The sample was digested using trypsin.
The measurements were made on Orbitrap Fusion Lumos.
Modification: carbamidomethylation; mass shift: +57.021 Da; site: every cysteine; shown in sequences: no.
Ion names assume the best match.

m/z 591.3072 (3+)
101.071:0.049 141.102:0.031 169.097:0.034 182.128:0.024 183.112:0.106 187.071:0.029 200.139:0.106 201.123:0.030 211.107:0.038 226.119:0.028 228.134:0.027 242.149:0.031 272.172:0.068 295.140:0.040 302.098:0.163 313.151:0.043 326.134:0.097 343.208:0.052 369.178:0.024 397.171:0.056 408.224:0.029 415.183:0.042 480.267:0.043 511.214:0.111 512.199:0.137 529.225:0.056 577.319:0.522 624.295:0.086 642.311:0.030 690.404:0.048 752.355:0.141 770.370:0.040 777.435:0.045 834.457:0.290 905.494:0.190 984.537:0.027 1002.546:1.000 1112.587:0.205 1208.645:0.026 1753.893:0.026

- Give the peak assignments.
  - y2+ +PR, 272.17
- y3+ +A, 343.21
- y4+ +H, 480.27
- y5+ +P, 577.32
- y6+ +L, 690.40
- y7+ +S, 777.44
- y8+ +G, 834.46
- y9+ +A, 905.49
- y10+ +P, 1002.55
- b2+ +QV, 228.13
- b5+ +DAD, 529.23
- b6+ +L, 642.31
- b7+ +Q, 770.37
- y10-H2O+, 984.54
- y11-H2O+, 1112.59
- b2-NH3+, 211.11
- b3-NH3+, 326.13
- b4-NH3+, 397.17
- b5-H2O+, 511.21
- b5-NH3+, 512.20
- b6-H2O+, 624.30
- b7-H2O+, 752.36
- a1+, 101.07
- a2+, 200.14
- int(PA-CO), 141.10
- int(PA), 169.10
- int(SL-H2O), 183.11
- int(DA), 187.07
- int(SL), 201.12
- int(QP), 226.12
- int(LQ), 242.15
- int(DAD), 302.10
- int(PAGS), 313.15
- int(DADL), 415.18

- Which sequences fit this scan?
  {"QVDADLQPAGSLPHAPR": "almost certain, 99%"}

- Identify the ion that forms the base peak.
  The peak at m/z 1002.546 belongs to y10+, i.e. the last 10 residues (PAGSLPHAPR), charge 1+.